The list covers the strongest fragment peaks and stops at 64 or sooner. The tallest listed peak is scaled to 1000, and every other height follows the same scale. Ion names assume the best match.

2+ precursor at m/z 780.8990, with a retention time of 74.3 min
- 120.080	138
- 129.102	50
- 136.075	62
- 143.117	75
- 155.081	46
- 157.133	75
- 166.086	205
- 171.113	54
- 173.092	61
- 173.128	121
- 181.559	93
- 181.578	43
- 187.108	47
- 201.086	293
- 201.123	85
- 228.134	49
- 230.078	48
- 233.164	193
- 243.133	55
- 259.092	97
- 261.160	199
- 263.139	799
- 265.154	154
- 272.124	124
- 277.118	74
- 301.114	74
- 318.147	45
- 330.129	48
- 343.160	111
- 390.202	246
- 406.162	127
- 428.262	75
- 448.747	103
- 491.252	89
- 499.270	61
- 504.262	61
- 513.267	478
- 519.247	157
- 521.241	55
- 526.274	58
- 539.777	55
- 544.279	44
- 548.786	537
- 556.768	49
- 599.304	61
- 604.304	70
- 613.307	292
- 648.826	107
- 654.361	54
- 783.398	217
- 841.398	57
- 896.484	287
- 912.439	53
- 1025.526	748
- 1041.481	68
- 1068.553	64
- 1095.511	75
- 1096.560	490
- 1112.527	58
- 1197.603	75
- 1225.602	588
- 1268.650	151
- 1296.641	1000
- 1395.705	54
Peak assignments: y1 (166.086); y2 (265.154); b4 (428.262); b6 (654.361); b7 (783.398); b8 (896.484); b8++ (448.747); b9 (1025.526); b9++ (513.267); b10 (1096.560); b10++ (548.786); b11 (1225.602); b11++ (613.307); b12 (1296.641); b12++ (648.826); b13 (1395.705); b9-H2O++ (504.262); b10-H2O++ (539.777); b11-H2O++ (604.304); a2 (157.133); a11 (1197.603); a12 (1268.650); int(AV-CO) (143.117); int(AV) (171.113); int(EA-CO) (173.092); int(LS-CO) (173.128); int(EA) (201.086); int(LS) (201.123); int(EL) (243.133); int(EE) (259.092); int(AEA) (272.124); int(EAE) (330.129); imm F (120.080)
Best match: ALSRPEELEAEAVF [confident, 99%]
Modified residues: none; Chemical formula: C69H109N17O24; Precursor error: +0.2 ppm; Share of listed intensity explained: 68%; Protein: Dihydropyrimidinase-related protein 1 (CRMP1, Q14194); Species: Homo sapiens; Neutral mass: 1559.783 Da

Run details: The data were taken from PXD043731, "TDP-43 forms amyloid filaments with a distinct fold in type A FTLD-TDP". The sample was taken from Homo sapiens. The proteins had been digested by chymotrypsin. MS instrument: Orbitrap Eclipse | fragmentation: HCD.